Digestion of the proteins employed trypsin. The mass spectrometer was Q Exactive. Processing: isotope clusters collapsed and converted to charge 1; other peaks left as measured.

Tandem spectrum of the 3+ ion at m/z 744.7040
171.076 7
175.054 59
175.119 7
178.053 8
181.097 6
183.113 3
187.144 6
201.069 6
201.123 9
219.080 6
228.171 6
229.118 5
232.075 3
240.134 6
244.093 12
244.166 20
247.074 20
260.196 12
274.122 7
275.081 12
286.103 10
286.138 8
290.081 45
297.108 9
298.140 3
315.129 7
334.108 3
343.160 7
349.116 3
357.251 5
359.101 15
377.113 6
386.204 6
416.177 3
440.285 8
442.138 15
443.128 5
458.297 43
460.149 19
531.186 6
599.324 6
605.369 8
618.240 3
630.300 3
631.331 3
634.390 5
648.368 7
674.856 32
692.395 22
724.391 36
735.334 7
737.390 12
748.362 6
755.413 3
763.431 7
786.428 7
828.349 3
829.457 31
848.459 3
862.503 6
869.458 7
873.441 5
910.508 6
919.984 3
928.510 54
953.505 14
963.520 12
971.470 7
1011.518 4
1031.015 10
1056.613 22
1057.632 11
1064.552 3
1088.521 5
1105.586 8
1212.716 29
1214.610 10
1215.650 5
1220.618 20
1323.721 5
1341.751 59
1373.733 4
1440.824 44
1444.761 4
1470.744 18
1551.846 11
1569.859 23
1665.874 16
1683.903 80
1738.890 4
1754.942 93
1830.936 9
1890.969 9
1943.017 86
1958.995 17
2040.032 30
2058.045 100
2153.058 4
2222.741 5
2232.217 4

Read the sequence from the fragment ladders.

A precursor at m/z 744.7040 with charge 3+ means a neutral mass of 2231.090 Da.

y series, C-terminal end first, starting from the mass of water plus a proton (19.018):
y2 260.196: +241.178 = a gap (could be K + L/I, in either order)
y4 458.297: +198.101 = a gap (could be P + T, in either order)
y5 605.369: +147.072 = F
y6 692.395: +87.026 = S
y7 829.457: +137.062 = H
y9 1056.613: +227.156 = a gap (could be A + R, or K + V, in either order)
y? 1212.716: +156.103 = a gap (could be R, or G + V, in either order)
y? 1341.751: +129.035 = E
y? 1440.824: +99.073 = V
y? 1569.859: +129.035 = E
y? 1683.903: +114.044 = N
y? 1754.942: +71.039 = A
y? 1943.017: +188.075 = a gap (could be G + M, or S + T, in either order)
y? 2058.045: +115.028 = D
Taking the last y ion from MH+ leaves 174.05 = tentatively S + S

From a start of one proton (1.007), the b ions read from the N-terminal end:
b? 175.054: +174.047 = tentatively S + S
b? 290.081: +115.027 = D
b? 377.113: +87.032 = S

From b 377.113, y 1754.942 and the neutral mass: 101.05 = T

From these steps alone: {174.047}DSTANEVE{156.103}{227.156}HSF{198.101}{241.178}.

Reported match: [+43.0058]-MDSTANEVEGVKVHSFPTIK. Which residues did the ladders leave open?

174.047 Da is [+43.0058]-M, whose residues add up to 174.046.
156.103 Da is GV, whose residues add up to 156.090.
227.156 Da is KV, whose residues add up to 227.163.
198.101 Da is PT, whose residues add up to 198.100.
241.178 Da is IK, whose residues add up to 241.179.
Total: 2231.089 Da calculated, 2231.090 Da from the precursor.

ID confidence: 0.90
Ions assigned:
y19 2058.045
y16 1754.942
y18 1943.017
y15 1683.903
b1 175.054
y12 1341.751
b2 290.081
y13 1440.824
y4 458.297
y7 829.457
y19-H2O 2040.032
y11 1212.716
y14 1569.859
y6 692.395
y9 1056.613
b4-H2O 460.149
y15-H2O 1665.874
b3-H2O 359.101
int. NE 244.093
y2 260.196
y14-H2O 1551.846
int. EV-CO 201.123
y5 605.369
int. VEG 286.138
y4-H2O 440.285
int. NEV 343.160
int. ANE 315.129
y16-NH3(2+) 869.458
y8-H2O 910.508
int. VK 228.171
b5-H2O 531.186
b3 377.113
int. EV 229.118
y17-NH3(2+) 919.984
a3 349.116
int. TANE 416.177